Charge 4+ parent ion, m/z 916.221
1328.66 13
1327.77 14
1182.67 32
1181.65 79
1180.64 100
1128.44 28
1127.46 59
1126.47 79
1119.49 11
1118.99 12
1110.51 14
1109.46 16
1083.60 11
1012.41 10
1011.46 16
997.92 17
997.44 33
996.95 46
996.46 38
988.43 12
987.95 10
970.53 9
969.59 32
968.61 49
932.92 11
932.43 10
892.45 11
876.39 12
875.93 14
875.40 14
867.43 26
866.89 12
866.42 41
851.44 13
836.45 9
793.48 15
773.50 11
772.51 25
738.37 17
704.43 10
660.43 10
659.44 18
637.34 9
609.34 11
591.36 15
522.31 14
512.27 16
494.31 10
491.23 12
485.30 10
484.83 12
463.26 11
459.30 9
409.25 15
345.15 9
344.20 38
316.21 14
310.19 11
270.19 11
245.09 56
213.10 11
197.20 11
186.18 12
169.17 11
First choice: NVQTGHTLC[Carbamidomethyl]DPKEPATLEPM[Oxidation]VFPDPVISIAVAAK [0.99]
Molecular formula: C162H261N41O51S2; Theoretical neutral mass: 3660.8532 Da; Matched intensity: 51%; Backbone bonds with an ion: 15 of 33; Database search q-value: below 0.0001; Taxon: Trichodesmium erythraeum; Precursor neutral mass: 3660.855 Da; Order not shown by the fragments: N1-H6, P11-T16, L17-E18, P19-M20, P25-V26, S28-I29, A30-K34
Labelled peaks: {"y5": 459.30, "y10++": 484.83, "a6": 609.34, "b6": 637.34, "y7": 659.44, "y7 iso1": 660.43, "b7": 738.37, "y8": 772.51, "y8 iso1": 773.50, "b8": 851.44, "b16++": 875.40, "y10": 968.61, "y10 iso1": 969.59, "b18++": 996.95, "b9": 1011.46, "b9 iso1": 1012.41, "y11": 1083.60, "b10-NH3 or b20-H2O++": 1109.46, "b20++": 1118.99, "b10": 1126.47, "b10 iso1": 1127.46, "y12": 1180.64, "y12 iso1": 1181.65, "y13": 1327.77, "y13 iso1": 1328.66}

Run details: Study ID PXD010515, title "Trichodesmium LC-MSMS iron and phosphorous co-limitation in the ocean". The biological source of the sample is Trichodesmium erythraeum IMS101. Sample conditions: strain: IMS101. Proteolysis was carried out with trypsin. Instrument: Orbitrap Fusion. Fragment masses are of low resolution, good to about 0.5 m/z.